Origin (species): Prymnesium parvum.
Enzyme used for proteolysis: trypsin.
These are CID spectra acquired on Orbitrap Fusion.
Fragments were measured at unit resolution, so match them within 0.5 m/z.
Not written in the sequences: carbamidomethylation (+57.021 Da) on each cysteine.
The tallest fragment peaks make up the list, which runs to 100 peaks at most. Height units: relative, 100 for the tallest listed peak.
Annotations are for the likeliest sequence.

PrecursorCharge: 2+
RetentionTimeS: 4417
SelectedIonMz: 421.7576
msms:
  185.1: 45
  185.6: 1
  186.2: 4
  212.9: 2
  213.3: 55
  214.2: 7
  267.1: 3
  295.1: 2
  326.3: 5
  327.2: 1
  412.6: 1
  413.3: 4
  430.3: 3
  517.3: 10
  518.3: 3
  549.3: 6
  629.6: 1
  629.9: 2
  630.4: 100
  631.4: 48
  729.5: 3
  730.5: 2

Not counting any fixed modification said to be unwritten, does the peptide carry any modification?
No modification to report.

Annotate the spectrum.
430.3 y3
517.3 y4
630.4 y5
729.5 y6
213.3 b2
326.3 b3
185.1 a2
518.3 y4 iso1
631.4 y5 iso1

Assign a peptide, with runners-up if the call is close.
IVLSPWK
Conf.: firm, 99%

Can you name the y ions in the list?
y3, y4, y5 and y6.

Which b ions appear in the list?
b2 and b3.

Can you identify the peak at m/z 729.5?
Peak m/z 729.5 -> y6: the last 6 residues (VLSPWK), charge 1+.

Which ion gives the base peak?
m/z 630.4 represents y5, namely the last 5 residues (LSPWK), charge 1+.